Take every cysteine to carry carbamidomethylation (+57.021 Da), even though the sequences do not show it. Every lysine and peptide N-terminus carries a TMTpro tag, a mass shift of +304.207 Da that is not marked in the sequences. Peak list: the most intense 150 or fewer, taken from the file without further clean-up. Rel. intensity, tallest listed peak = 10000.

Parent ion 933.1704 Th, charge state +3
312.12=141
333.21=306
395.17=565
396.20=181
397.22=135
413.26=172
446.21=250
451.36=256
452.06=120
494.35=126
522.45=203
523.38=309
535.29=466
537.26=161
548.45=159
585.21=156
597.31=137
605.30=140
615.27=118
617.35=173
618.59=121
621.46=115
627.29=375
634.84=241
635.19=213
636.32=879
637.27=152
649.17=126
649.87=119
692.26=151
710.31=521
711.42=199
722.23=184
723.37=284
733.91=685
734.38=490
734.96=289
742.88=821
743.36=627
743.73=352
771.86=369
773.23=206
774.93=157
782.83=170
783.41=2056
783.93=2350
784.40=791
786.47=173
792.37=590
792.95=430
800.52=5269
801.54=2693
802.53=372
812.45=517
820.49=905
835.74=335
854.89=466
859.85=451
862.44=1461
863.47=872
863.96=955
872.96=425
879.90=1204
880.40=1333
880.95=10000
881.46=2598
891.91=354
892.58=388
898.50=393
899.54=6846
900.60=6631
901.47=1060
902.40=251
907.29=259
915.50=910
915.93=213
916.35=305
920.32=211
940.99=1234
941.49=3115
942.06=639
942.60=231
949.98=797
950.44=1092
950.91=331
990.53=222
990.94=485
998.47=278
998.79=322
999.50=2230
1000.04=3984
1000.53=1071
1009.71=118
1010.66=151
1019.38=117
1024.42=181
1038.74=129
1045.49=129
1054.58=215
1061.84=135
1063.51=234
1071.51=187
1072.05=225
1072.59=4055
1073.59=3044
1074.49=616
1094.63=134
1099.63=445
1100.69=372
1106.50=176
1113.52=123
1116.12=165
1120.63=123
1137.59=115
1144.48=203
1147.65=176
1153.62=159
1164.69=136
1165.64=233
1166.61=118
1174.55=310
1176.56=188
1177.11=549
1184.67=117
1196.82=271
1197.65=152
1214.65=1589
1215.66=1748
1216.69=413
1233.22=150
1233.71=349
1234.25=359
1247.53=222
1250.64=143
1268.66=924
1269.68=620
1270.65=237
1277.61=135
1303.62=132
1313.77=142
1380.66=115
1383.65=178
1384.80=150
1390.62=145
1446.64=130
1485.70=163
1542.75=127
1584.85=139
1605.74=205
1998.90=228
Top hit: TETPEPLPVDTVDTVVPWALSAR (confident)
Formula: C120[13C]7H202N28[15N]2O40
Mass error: +0.8 ppm
Explained intensity: 40%
Bond coverage: 13 of 22
Protein match: Malonyl CoA-acyl carrier protein transacylase (KY5_7336, A0A291QLK1)
Position in protein: 5383-5405
Marked peaks:
| m/z | ion |
|---|---|
| 899.54 | y8 |
| 800.52 | y7 |
| 1072.59 | b7 |
| 1073.59 | b7 13C |
| 801.54 | y7 13C |
| 881.46 | y8-H2O |
| 999.50 | b16^2+ |
| 783.41 | y7-NH3 or b12-H2O^2+ |
| 1214.65 | y11 |
| 862.44 | b5 |
| 940.99 | b15-H2O^2+ |
| 950.44 | b15^2+ |
| 863.96 | y16^2+ |
| 1268.66 | b9 |
| 636.32 | b3 |
| 742.88 | b11^2+ |
| 733.91 | b11-H2O^2+ |
| 1269.68 | b9 13C |
| 535.29 | b2 |
| 1099.63 | y10 |
| 1100.69 | y10 13C |
| 333.21 | y3 |
| 998.47 | y9 |
| 446.21 | y4 |
| 990.53 | b16-H2O^2+ |
| 1054.58 | b7-H2O |
| 637.27 | b3 13C |
| 1313.77 | y12 |

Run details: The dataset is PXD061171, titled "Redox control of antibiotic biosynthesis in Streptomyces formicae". The biological source of the sample is Streptomyces formicae. Recorded for this sample: material: whole-cell biomass; medium: SFM agar; time: 5 days growth. Proteins were subjected to digestion with trypsin. Mass spectrometer: Orbitrap Eclipse. Fragmentation method: CID. Low-resolution MS/MS; allow 0.5 m/z on fragment masses.